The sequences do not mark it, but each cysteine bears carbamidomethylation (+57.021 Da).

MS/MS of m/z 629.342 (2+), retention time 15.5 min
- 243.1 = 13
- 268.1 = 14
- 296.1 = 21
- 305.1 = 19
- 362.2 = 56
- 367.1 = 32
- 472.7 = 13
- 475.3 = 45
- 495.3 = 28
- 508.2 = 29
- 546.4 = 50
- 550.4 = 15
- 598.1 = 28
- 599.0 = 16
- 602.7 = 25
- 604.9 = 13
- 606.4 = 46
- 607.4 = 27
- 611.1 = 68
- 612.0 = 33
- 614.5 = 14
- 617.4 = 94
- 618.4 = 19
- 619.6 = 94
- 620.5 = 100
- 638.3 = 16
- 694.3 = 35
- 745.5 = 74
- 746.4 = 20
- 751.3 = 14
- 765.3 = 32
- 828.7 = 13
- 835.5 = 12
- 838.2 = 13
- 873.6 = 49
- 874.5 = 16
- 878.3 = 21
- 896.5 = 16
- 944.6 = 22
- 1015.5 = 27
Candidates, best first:
1. ELAAQQAALGSAK [almost certain, 99%]
Modifications: none
Chemical formula: C53H92N16O19
Explained intensity: 58%
Bond coverage: 9 of 12
Source protein: ATP synthase subunit delta, mitochondrial (Tb427.06.4990, P0DPG2)
Residues whose order the peaks leave open: E1-L2, S11-K13
Assignments:
- 243.1 = 13 = b2
- 268.1 = 14 = n/a
- 296.1 = 21 = b3-H2O
- 305.1 = 19 = y3
- 362.2 = 56 = y4
- 367.1 = 32 = b4-H2O
- 472.7 = 13 = y10++
- 475.3 = 45 = y5
- 495.3 = 28 = b5-H2O
- 508.2 = 29 = y11++
- 546.4 = 50 = y6
- 550.4 = 15 = n/a
- 598.1 = 28 = n/a
- 599.0 = 16 = n/a
- 602.7 = 25 = n/a
- 604.9 = 13 = n/a
- 606.4 = 46 = n/a
- 607.4 = 27 = n/a
- 611.1 = 68 = n/a
- 612.0 = 33 = n/a
- 614.5 = 14 = n/a
- 617.4 = 94 = y7
- 618.4 = 19 = y7 isotope
- 619.6 = 94 = n/a
- 620.5 = 100 = precursor-H2O++
- 638.3 = 16 = n/a
- 694.3 = 35 = n/a
- 745.5 = 74 = y8
- 746.4 = 20 = y8 isotope
- 751.3 = 14 = n/a
- 765.3 = 32 = n/a
- 828.7 = 13 = n/a
- 835.5 = 12 = n/a
- 838.2 = 13 = n/a
- 873.6 = 49 = y9
- 874.5 = 16 = y9 isotope
- 878.3 = 21 = n/a
- 896.5 = 16 = b9
- 944.6 = 22 = y10
- 1015.5 = 27 = y11

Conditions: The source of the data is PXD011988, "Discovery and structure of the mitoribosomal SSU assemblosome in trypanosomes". Origin (species): Trypanosoma brucei brucei TREU927. Digestion enzyme: trypsin. Measurements were performed with LTQ Orbitrap Elite as the instrument. MS2 resolution: low (0.5 m/z tolerance).